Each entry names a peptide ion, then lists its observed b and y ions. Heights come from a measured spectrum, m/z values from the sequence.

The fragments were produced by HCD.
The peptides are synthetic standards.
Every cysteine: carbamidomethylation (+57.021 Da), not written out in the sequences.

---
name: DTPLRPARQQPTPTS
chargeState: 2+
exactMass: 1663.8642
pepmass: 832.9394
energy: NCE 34
peaks:
  775.426: 100  # y14(2+)
  304.150: 17  # y3
  1082.559: 13  # y10
  724.902: 11  # y13(2+)
  583.320: 5  # b5
  681.368: 5  # b12(2+)
  780.418: 5  # b14(2+)
  582.318: 4  # b10(2+)
  217.082: 3  # b2
  502.251: 3  # y5

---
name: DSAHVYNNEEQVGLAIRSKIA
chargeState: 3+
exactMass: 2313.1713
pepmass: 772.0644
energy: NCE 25
peaks:
  928.594: 100  # y9
  510.231: 50  # b5
  644.265: 50  # b11(2+)
  902.981: 50  # y16(2+)
  411.162: 33  # b4
  515.715: 33  # b9(2+)
  580.236: 33  # b10(2+)
  693.800: 33  # b12(2+)
  758.488: 33  # y7
  952.515: 33  # y17(2+)
  1056.527: 33  # b19(2+)
  203.139: 17  # y2
  464.801: 17  # y9(2+)
  687.451: 17  # y6
  722.310: 17  # b13(2+)
  1027.662: 17  # y10
  1159.465: 17  # b10

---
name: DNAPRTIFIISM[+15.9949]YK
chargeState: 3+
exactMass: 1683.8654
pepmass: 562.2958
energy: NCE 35
peaks:
  657.328: 100  # y5
  544.244: 92  # y4
  230.077: 80  # b2
  915.468: 62  # b8
  768.400: 53  # b7
  147.113: 50  # y1
  692.886: 47  # y11(2+)
  310.176: 32  # y2
  770.412: 31  # y6
  655.316: 30  # b6
  728.405: 29  # y12(2+)
  457.212: 18  # y3
  917.480: 17  # y7
  1028.552: 17  # b9
  301.114: 13  # b3
  329.167: 6  # y5(2+)
  328.162: 4  # b6(2+)
  385.709: 3  # y6(2+)
  554.268: 3  # b5

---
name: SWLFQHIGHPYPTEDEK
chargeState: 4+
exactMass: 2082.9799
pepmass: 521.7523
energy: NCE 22
peaks:
  604.297: 100  # y15(3+)
  522.261: 74  # b13(3+)
  274.119: 28  # b2
  566.602: 12  # y14(3+)
  718.325: 12  # y6
  489.724: 11  # y8(2+)
  276.155: 7  # y2
  553.780: 7  # b9(2+)
  359.666: 6  # y6(2+)
  666.323: 6  # y16(3+)
  456.228: 5  # b11(3+)
  683.838: 3  # b11(2+)
  711.836: 3  # y12(2+)
  147.113: 2  # y1
  387.203: 2  # b3
  603.618: 2  # b15(3+)
  775.865: 2  # y13(2+)
  517.579: 1  # y13(3+)
  586.765: 1  # y10(2+)

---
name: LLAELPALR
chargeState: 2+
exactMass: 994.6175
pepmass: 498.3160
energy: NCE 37
peaks:
  769.457: 100  # y7
  456.293: 45  # y4
  569.377: 36  # y5
  227.175: 27  # b2
  698.420: 26  # y6
  175.119: 15  # y1
  882.541: 13  # y8
  298.213: 6  # b3
  228.650: 4  # y4(2+)
  427.255: 3  # b4
  288.203: 2  # y2
  359.240: 2  # y3

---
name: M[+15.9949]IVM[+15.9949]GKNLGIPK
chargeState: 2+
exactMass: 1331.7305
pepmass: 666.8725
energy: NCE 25
peaks:
  244.166: 100  # y2
  1089.579: 41  # b10
  261.127: 11  # b2
  360.195: 11  # b3
  536.813: 11  # y10(2+)
  826.515: 11  # y8
  973.550: 11  # y9
  1072.618: 11  # y10
  147.113: 4  # y1
  507.231: 4  # b4
  976.495: 4  # b9

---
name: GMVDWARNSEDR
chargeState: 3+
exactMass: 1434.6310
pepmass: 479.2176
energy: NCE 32
peaks:
  624.292: 100  # y10(2+)
  517.244: 72  # y8(2+)
  574.758: 71  # y9(2+)
  175.119: 22  # y1
  189.069: 16  # b2
  290.146: 15  # y2
  424.204: 9  # y7(2+)
  620.263: 5  # y5
  388.686: 3  # y6(2+)
  506.221: 2  # y4
  509.232: 2  # b9(2+)
  288.138: 1  # b3

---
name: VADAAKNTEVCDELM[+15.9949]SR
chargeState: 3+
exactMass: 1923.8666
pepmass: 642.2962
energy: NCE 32
peaks:
  926.371: 100  # y7
  766.340: 85  # y6
  171.113: 70  # b2
  900.442: 67  # b9
  877.888: 45  # y15(2+)
  651.313: 44  # y5
  1025.439: 37  # y8
  286.140: 36  # b3
  522.270: 35  # y4
  913.406: 33  # y16(2+)
  409.186: 30  # y3
  463.689: 25  # y7(2+)
  262.151: 23  # y2
  749.337: 20  # y12(2+)
  784.856: 20  # y13(2+)
  999.511: 19  # b10
  1369.572: 19  # y11
  820.374: 18  # y14(2+)
  771.400: 16  # b8
  428.214: 15  # b5
  357.177: 13  # b4
  1255.529: 12  # y10
  175.119: 11  # y1
  670.352: 9  # b7
  386.203: 8  # b8(2+)
  450.725: 8  # b9(2+)
  513.223: 7  # y8(2+)
  556.309: 7  # b6
  1154.482: 7  # y9
  580.274: 2  # b11(2+)
  261.639: 1  # y4(2+)

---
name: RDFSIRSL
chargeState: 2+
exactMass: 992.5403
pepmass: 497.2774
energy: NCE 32
peaks:
  388.214: 100  # b6(2+)
  722.420: 95  # y6
  506.236: 67  # b4
  837.446: 65  # y7
  619.320: 61  # b5
  272.135: 51  # b2
  219.134: 47  # y2
  132.102: 41  # y1
  431.730: 33  # b7(2+)
  575.351: 20  # y5
  419.204: 12  # b3
  375.235: 7  # y3
  862.453: 6  # b7

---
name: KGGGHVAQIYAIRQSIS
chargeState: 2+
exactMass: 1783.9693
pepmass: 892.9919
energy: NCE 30
peaks:
  1249.690: 100  # y11
  536.294: 88  # b6
  937.510: 69  # y8
  840.471: 64  # b16(2+)
  437.226: 53  # b5
  1178.653: 42  # y10
  828.944: 41  # y16(2+)
  1050.594: 41  # y9
  590.326: 39  # y5
  607.331: 36  # b7
  774.447: 36  # y7
  783.929: 36  # b15(2+)
  848.474: 32  # b9
  735.390: 29  # b8
  1348.758: 27  # y12
  676.383: 19  # b13(2+)
  703.410: 19  # y6
  743.412: 14  # y13(2+)
  1011.537: 14  # b10
  740.413: 12  # b14(2+)
  1195.658: 12  # b12
  800.434: 11  # y15(2+)
  1082.574: 11  # b11
  110.071: 10  # immonium H
  300.167: 7  # b4
  541.791: 7  # b11(2+)
  243.145: 3  # b3
  598.333: 3  # b12(2+)
  771.923: 3  # y14(2+)
  424.741: 2  # b9(2+)
  434.225: 2  # y4
  506.272: 2  # b10(2+)
  186.124: 1  # b2
  219.134: 1  # y2

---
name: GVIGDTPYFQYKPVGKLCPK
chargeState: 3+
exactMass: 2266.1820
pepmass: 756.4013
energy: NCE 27
peaks:
  999.511: 100  # y17(2+)
  862.963: 58  # y14(2+)
  913.487: 28  # y15(2+)
  1056.053: 28  # y18(2+)
  971.001: 21  # y16(2+)
  898.518: 12  # y8
  157.097: 9  # b2
  270.181: 9  # b3
  244.166: 5  # y2
  543.277: 5  # b6
  732.905: 5  # y12(2+)
  327.203: 4  # b4
  404.196: 3  # y3
  449.763: 3  # y8(2+)
  702.397: 3  # y6
  814.437: 3  # y13(2+)
  1026.613: 3  # y9
  442.230: 2  # b5
  513.810: 2  # y9(2+)
  659.371: 2  # y11(2+)
  1189.676: 2  # y10
  1317.735: 2  # y11
  517.280: 1  # y4